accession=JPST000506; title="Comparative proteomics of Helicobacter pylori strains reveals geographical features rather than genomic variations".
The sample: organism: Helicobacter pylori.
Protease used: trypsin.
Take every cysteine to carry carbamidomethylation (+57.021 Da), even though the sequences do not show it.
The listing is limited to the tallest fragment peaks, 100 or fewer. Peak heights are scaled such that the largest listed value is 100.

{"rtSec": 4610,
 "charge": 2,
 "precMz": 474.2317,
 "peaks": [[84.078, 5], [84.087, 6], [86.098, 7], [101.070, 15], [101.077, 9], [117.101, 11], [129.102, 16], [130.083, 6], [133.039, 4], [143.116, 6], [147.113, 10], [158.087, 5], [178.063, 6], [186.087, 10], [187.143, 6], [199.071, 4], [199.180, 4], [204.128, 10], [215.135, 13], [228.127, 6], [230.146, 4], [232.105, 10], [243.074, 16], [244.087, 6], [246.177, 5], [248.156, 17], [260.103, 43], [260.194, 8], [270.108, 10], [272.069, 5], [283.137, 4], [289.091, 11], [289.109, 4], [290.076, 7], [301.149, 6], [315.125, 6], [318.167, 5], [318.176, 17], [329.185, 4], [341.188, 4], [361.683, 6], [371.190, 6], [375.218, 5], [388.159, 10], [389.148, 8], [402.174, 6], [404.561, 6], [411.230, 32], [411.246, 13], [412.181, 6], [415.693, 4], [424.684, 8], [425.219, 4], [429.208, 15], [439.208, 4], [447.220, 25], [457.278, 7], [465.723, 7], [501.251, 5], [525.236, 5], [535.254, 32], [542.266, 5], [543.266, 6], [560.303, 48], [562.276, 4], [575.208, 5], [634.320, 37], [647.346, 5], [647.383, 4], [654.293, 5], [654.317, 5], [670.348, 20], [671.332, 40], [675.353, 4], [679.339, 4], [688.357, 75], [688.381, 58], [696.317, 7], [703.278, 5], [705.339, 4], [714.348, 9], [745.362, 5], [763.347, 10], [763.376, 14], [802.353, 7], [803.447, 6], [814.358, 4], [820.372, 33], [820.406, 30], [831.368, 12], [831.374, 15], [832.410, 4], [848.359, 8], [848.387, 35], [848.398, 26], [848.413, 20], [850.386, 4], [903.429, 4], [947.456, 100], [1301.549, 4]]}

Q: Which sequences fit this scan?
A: VCQLENGK
Match confidence: high, 99%

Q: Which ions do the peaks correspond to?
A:
  947.456 prec
  688.357 y6
  560.303 y5
  260.103 b2
  671.332 y6-NH3
  848.398 y7
  447.220 y4
  670.348 y6-H2O
  318.176 y3
  129.102 y1-H2O
  429.208 y4-H2O
  101.070 imm(Q)
  831.368 y7-NH3
  147.113 y1
  388.159 b3
  86.098 imm(L/I)
  465.723 prec-NH3^2+
  301.149 y3-NH3
  371.190 int QLE
  501.251 b4
  415.693 y7-H2O^2+